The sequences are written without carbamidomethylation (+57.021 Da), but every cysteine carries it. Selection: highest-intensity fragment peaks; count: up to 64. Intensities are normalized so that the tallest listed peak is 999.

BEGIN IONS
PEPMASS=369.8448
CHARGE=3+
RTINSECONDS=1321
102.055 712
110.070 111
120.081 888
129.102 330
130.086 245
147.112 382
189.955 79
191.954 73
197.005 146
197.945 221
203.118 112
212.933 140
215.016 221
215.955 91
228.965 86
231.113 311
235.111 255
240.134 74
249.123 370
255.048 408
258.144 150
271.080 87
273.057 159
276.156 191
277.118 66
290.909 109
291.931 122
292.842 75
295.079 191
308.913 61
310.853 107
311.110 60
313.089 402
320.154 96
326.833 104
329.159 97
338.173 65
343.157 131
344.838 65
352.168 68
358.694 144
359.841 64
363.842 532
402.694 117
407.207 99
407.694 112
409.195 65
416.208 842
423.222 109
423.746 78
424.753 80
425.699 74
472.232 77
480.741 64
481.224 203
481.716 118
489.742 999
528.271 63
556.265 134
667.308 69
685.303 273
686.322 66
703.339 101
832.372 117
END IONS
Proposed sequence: (+42.01)-SFDRHFEK - 99%
Modified residues: acetylation on the N-terminus
Elemental formula: C50H70N14O15
Precursor error: -1.7 ppm
Intensity explained: 60%
Protein's organism: Homo sapiens
Stretches of unproven order: R4-H5
Assignments: 102.055 is a1 | 110.070 is imm H | 120.081 is imm F | 129.102 is y1-H2O | 130.086 is y1-NH3 | 147.112 is y1 | 249.123 is a2 | 258.144 is y2-H2O | 276.156 is y2 | 277.118 is b2 | 326.833 is y7³⁺ | 343.157 is b5²⁺ | 358.694 is y5²⁺ | 363.842 is p-H2O³⁺ | 407.207 is y6-H2O²⁺ | 407.694 is y6-NH3²⁺ | 409.195 is internal DRH | 416.208 is y6²⁺ | 423.222 is y3 | 480.741 is y7-H2O²⁺ | 481.224 is y7-NH3²⁺ | 489.742 is y7²⁺ | 556.265 is internal FDRH | 685.303 is b5 | 832.372 is b6

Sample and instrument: Organism(s): Homo sapiens. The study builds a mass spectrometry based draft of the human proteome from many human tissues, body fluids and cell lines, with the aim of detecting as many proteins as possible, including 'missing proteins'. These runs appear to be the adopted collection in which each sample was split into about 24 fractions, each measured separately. Proteins were proteolysed with trypsin. How were the ions fragmented? By HCD.